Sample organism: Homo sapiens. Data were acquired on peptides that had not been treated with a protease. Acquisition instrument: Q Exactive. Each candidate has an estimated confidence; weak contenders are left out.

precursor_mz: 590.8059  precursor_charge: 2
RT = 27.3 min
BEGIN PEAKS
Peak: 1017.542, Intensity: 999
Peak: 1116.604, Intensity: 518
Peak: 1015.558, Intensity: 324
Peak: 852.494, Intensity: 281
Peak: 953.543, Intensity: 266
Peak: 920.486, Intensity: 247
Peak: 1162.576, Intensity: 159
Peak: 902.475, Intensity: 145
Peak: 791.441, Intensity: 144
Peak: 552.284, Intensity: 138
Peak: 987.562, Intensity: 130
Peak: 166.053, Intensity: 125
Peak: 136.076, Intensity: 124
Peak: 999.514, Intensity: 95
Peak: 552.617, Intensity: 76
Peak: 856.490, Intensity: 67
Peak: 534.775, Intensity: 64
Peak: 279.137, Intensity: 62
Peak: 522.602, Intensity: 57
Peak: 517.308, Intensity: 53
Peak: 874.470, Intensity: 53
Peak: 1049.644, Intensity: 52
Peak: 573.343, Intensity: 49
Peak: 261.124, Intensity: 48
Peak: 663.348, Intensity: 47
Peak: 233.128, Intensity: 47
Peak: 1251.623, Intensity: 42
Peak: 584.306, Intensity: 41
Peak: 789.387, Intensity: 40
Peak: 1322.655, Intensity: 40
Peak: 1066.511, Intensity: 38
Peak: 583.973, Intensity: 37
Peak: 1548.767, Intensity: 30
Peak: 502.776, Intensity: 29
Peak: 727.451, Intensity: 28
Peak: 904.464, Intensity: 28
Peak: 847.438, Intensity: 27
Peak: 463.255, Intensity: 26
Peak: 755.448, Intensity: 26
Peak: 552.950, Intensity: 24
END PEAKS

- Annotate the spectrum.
  * 136.076 = imm. Y
* 166.053 = y1
* 233.128 = a2
* 261.124 = b2
* 279.137 = y2
* 663.348 = y5
* 789.387 = b6
* 791.441 = y6
* 856.490 = y7-CH4SO
* 902.475 = b7
* 920.486 = y7
* 953.543 = y8-CH4SO
* 987.562 = a8
* 1015.558 = b8
* 1017.542 = y8

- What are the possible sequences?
  YPEKRDILM[+15.9949]
Reliability: 0.99

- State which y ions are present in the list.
  y1, y2, y5, y6, y7 and y8.